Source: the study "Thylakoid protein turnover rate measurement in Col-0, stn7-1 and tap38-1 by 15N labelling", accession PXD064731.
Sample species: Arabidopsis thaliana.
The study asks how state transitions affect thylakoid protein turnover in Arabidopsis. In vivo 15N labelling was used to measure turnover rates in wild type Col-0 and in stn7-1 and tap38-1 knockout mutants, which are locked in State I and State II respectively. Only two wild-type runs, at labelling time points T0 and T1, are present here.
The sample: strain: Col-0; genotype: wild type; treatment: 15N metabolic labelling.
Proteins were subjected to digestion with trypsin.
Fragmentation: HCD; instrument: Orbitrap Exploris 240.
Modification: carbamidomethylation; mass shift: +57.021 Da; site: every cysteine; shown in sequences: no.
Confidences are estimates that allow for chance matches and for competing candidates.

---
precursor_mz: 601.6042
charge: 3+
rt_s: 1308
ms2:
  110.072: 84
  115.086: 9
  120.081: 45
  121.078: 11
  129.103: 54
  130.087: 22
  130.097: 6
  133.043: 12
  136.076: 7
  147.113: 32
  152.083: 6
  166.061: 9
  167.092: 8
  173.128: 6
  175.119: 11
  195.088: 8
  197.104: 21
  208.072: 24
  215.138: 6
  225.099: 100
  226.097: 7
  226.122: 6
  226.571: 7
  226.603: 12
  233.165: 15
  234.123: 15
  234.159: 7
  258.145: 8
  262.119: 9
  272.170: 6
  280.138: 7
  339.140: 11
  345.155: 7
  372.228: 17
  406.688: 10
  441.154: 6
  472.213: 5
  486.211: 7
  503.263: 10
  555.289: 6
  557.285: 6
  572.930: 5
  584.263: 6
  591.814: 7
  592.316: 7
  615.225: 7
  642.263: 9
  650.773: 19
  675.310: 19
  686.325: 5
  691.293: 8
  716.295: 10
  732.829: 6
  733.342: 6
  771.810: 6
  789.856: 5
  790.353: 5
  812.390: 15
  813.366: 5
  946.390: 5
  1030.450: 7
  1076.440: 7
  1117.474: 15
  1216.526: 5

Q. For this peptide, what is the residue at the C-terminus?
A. Lysine [K].

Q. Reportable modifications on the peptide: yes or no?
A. No.

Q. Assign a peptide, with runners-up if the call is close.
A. SHNFTVSSMHGDMPQK
Est. probability: 99%

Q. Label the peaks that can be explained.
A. 110.072 H immonium, 120.081 F immonium, 129.103 y1-18, 130.087 y1-17, 147.113 y1, 167.092 int(HG-28), 195.088 int(HG), 197.104 a2, 225.099 b2, 234.123 int(NF-28), 258.145 y2-17, 262.119 int(NF), 339.140 b3, 372.228 y3, 406.688 y7(2+), 441.154 int(MHGD), 472.213 y8(2+), 486.211 b4, 503.263 y4, 584.263 b11-18(2+), 642.263 b12-17(2+), 650.773 b12(2+), 675.310 y6, 686.325 b6, 716.295 b13(2+), 732.829 y13(2+), 789.856 y14(2+), 790.353 y14(2+) iso1, 1030.450 y9, 1117.474 y10, 1216.526 y11